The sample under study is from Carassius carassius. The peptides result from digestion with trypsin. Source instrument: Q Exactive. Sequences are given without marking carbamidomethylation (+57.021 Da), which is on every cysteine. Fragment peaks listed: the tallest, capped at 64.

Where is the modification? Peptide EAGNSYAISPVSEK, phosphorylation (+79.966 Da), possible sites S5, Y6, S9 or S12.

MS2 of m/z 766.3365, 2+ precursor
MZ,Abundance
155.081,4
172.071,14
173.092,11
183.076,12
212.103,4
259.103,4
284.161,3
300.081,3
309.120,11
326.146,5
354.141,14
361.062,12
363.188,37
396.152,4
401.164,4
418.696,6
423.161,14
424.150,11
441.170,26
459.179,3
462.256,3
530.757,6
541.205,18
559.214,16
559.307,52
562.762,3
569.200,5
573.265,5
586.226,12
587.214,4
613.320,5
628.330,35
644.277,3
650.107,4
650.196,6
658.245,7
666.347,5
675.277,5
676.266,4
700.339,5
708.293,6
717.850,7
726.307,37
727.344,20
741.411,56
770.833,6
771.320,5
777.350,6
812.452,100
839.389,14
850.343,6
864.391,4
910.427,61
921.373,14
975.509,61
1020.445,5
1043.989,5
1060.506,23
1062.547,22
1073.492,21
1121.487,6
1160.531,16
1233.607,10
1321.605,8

S9, not Y6, is consistent with y6 at 726.307, y7 at 839.389 and y8 at 910.427. A modification at S9 accounts for y3 at 363.188, y4 at 462.256 and y5 at 559.307, whereas one at S12 does not. The ion evidence from y6 at 726.307, y8 at 910.427 and y9 at 1073.492 matches a modified S9 and not a modification on S5. The modification resides on S9; written in full, EAGNSYAIS[+79.9663]PVSEK.

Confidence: 0.99
Peak assignments: [(172.071, "int. GN"), (173.092, "a2"), (183.076, "b2-H2O"), (259.103, "int. GNS"), (284.161, "int. PVS"), (354.141, "b4-H2O"), (363.188, "y3"), (441.170, "b5-H2O"), (459.179, "b5"), (462.256, "y4"), (559.307, "y5"), (628.330, "y6-H3PO4"), (675.277, "b7-H2O"), (708.293, "y6-H2O"), (726.307, "y6"), (741.411, "y7-H3PO4"), (812.452, "y8-H3PO4"), (839.389, "y7"), (910.427, "y8"), (975.509, "y9-H3PO4"), (1062.547, "y10-H3PO4"), (1073.492, "y9"), (1160.531, "y10"), (1233.607, "y12-H3PO4")]